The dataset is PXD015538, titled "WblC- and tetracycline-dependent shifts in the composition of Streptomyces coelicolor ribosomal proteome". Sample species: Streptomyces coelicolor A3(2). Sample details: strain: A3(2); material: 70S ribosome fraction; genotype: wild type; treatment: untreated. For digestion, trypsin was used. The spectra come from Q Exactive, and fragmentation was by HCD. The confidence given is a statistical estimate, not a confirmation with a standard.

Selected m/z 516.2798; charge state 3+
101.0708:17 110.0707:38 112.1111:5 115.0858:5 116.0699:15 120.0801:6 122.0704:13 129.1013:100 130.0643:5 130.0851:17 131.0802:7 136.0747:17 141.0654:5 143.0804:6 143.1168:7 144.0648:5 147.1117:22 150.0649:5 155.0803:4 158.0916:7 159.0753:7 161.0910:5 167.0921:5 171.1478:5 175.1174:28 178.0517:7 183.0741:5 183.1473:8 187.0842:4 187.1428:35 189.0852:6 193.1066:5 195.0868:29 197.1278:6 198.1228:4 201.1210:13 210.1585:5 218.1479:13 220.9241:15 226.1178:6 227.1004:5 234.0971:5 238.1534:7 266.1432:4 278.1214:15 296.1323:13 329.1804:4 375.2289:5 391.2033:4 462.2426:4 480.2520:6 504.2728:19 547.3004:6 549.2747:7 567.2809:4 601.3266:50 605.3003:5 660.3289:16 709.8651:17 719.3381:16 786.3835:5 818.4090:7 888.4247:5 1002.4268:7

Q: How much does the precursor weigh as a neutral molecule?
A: Subtract 1.00728 from the m/z and multiply the result by 3: 1545.818 Da.

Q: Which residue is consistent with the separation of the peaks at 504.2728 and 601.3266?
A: They sit 97.0538 apart, and that matches proline (P) (residue mass 97.0528).

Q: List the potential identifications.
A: KVNYGRIDPEISR
Reliability: 99%

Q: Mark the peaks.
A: 136.0747 Imm-Y | 158.0916 y1-NH3 | 175.1174 y1 | 210.1585 b2-H2O | 375.2289 y3 | 504.2728 y4 | 601.3266 y5 | 660.3289 y11++ | 709.8651 y12++

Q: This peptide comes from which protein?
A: RNA helicase (hrpA, Q9RKJ4), residues 749 to 761.

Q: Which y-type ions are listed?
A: y1, y3, y4, y5, y11 and y12.

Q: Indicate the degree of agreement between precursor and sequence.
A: Expected m/z 516.2827; deviation -5.7 ppm.